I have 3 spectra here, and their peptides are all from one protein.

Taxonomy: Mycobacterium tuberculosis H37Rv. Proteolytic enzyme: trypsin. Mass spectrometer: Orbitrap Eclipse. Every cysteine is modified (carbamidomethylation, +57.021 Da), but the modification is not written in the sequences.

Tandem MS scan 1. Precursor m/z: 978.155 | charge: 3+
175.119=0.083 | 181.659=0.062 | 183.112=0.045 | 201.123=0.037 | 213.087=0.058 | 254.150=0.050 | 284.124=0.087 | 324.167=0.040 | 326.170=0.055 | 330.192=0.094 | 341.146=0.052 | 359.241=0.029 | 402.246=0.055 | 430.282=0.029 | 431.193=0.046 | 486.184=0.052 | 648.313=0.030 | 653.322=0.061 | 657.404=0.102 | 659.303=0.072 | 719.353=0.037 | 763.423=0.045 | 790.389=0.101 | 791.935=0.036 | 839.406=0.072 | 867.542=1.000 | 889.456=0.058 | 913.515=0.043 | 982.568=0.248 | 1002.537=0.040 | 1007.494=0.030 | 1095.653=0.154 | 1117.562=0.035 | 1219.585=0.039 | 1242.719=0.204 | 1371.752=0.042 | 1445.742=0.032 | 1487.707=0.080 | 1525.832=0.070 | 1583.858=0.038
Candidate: SVHLTDWPAPDLLPSDADLVAAMDQVR
Certainty: secure
Assignments: 175.119 = y1, 284.124 = internal APD, 324.167 = b3, 326.170 = internal PDL, 402.246 = y3, 486.184 = internal PSDAD, 648.313 = y5, 653.322 = b6, 719.353 = y6, 790.389 = y7, 839.406 = b7, 889.456 = y8, 1002.537 = y9, 1007.494 = b9, 1117.562 = y10, 1219.585 = b11, 1445.742 = b13, 1487.707 = y14
Likely co-fragmented peptide: VTATGPGEFLDPLGGLAALR (2+), giving 201.123 = b2, 359.241 = y3, 657.404 = y7, 867.542 = y9, 982.568 = y10, 1095.653 = y11, 1242.719 = y12, 1525.832 = y15

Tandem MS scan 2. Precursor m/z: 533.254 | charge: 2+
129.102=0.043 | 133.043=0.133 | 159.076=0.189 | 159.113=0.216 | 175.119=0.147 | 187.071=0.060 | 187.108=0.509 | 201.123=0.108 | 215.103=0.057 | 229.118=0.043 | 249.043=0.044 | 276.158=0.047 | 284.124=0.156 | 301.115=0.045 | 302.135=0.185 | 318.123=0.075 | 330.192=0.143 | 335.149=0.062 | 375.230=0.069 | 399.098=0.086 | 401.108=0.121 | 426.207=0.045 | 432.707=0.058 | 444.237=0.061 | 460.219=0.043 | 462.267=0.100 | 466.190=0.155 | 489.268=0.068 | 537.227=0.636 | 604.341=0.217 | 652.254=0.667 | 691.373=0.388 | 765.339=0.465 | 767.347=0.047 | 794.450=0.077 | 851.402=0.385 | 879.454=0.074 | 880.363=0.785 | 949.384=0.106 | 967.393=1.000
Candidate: DVCSAASSLR
Certainty: secure
Assignments: 133.043 = Imm-C(cam), 175.119 = y1, 187.108 = a2, 215.103 = b2, 375.230 = y3, 426.207 = y8(2+), 462.267 = y4, 604.341 = y6, 691.373 = y7, 851.402 = y8
Likely co-fragmented peptide: VSDLDAMCR (2+), giving 302.135 = b3, 335.149 = y2, 466.190 = y3, 537.227 = y4, 652.254 = y5, 765.339 = y6, 880.363 = y7, 967.393 = y8

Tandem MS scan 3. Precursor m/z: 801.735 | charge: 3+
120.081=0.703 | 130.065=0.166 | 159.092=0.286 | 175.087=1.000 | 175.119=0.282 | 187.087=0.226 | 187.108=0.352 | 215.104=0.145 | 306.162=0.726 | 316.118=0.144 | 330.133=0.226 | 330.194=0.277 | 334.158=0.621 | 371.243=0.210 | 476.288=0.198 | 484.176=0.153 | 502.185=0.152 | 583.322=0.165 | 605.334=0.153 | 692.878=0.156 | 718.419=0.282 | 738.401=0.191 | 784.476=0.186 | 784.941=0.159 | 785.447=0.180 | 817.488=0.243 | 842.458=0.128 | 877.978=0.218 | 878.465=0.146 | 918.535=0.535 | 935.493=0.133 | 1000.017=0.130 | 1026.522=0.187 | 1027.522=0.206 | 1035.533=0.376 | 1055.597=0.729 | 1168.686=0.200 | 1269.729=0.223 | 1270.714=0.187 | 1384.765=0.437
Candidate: FWAEDADAIDTLHTVLEVTTR
Certainty: secure
Assignments: 120.081 = Imm-F, 159.092 = Imm-W, 175.119 = y1, 306.162 = a2, 316.118 = internal AED, 334.158 = b2, 476.288 = y4, 605.334 = y5, 692.878 = y12(2+), 718.419 = y6, 784.941 = y14(2+), 785.447 = y14(2+) M+1, 817.488 = y7, 842.458 = y15(2+), 877.978 = y16(2+), 918.535 = y8, 935.493 = y17(2+), 1000.017 = y18(2+), 1026.522 = y19-H2O(2+), 1035.533 = y19(2+), 1055.597 = y9, 1168.686 = y10, 1269.729 = y11, 1384.765 = y12

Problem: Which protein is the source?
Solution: Isoleucine--tRNA ligase (ileS, P9WFV3).

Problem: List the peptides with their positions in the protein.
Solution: FWAEDADAIDTLHTVLEVTTR (750-770), SVHLTDWPAPDLLPSDADLVAAMDQVR (792-818), DVCSAASSLR (819-828).

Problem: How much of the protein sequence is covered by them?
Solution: 58/1041 residues (6%).